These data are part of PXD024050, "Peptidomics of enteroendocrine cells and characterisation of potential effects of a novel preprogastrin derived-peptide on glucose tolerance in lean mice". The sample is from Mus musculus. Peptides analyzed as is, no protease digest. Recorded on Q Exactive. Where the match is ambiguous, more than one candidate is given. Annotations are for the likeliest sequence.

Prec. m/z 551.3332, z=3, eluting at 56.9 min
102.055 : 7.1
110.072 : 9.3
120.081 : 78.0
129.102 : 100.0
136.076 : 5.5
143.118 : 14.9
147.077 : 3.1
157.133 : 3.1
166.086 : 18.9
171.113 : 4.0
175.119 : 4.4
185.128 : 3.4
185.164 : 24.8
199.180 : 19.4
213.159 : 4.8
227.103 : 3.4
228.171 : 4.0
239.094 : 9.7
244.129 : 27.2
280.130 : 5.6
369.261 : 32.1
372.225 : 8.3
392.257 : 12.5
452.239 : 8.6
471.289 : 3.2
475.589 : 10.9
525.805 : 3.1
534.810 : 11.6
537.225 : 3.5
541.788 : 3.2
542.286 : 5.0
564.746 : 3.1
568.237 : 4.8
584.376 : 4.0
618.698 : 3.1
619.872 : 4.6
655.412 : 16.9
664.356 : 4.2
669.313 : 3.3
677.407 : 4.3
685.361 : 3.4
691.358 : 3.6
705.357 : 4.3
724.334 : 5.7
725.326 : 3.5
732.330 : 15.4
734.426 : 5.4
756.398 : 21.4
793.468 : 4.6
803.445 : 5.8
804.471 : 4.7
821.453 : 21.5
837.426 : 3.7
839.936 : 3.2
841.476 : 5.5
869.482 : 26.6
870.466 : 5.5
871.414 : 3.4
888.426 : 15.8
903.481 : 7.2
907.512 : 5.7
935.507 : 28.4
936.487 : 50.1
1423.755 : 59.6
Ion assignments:
  102.055 immonium E
  143.118 a2
  147.077 y1
  171.113 b2
  227.103 y2-NH3
  244.129 y2
  372.225 y3
  392.257 y7^2
  471.289 y4
  525.805 b11-H2O^2
  534.810 b11^2
  584.376 y5
  655.412 y6
  685.361 b7
  756.398 b8
  869.482 b9
Call: AVSARAEAIKALVKPQ
Probability: 0.99
PTMs: none; Molecular formula: C73H130N22O21; Error: -0.2 ppm; Share of listed intensity explained: 21%; Cleavages seen: 10 of 15; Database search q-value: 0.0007; From protein: Large ribosomal subunit protein eL29 (Rpl29, P47915); Protein positions: 64-79; Protein's organism: Mus musculus; Order taken from the database: A1-V2, S3-E7